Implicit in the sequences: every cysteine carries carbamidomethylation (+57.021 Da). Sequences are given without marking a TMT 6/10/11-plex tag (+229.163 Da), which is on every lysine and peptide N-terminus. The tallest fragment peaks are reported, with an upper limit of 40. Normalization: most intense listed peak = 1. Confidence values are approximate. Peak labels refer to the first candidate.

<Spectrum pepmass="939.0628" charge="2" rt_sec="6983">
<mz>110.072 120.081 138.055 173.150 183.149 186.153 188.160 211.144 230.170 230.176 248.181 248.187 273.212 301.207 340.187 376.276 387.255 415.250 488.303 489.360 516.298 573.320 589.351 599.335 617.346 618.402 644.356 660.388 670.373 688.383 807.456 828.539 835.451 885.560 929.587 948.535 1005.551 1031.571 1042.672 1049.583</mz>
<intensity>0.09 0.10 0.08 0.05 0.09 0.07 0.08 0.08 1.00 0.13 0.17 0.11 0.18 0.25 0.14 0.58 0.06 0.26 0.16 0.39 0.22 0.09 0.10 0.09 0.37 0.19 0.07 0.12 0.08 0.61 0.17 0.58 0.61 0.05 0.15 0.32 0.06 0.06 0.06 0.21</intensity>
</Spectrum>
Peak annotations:
* 376.28 = y1 +K
* 489.36 = y2 +I
* 618.40 = y3 +E
* 828.54 = y5 +PL
* 929.59 = y6 +T
* 1042.67 = y7 +L
* 301.21 = b1 +A
* 415.25 = b2 +N
* 516.30 = b3 +T
* 617.35 = b4 +T
* 688.38 = b5 +A
* 835.45 = b6 +F
* 948.54 = b7 +L
* 1049.58 = b8 +T
* 599.34 = b4-18
* 670.37 = b5-18
* 1031.57 = b8-18
* 273.21 = a1
* 387.26 = a2
* 488.30 = a3
* 589.35 = a4
* 660.39 = a5
* 807.46 = a6
* 183.15 = PL-28 internal
* 211.14 = PL internal
* 340.19 = PLE internal
* 120.08 = immonium F
* 230.17 = intact tag
Best candidate: ANTTAFLTPLEIK (very high)
PTMs: only the fixed ones
Elemental formula: C81[13C]8H147N17[15N]2O24
Calculated mass: 1876.1075 Da
Precursor mass error: +1.9 ppm
Share of listed intensity explained: 87%
Bond coverage: 11 of 12
Protein: CD2-associated protein (CD2AP, Q9Y5K6)
Protein's organism: Homo sapiens
Neutral mass: 1876.111 Da

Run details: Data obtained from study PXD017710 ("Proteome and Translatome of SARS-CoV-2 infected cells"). The biological material was derived from Homo sapiens. Conditions of this sample: run type: fraction series; material: cells; fraction: 6. The proteins had been digested by trypsin. Data were collected with HCD fragmentation on Q Exactive HF.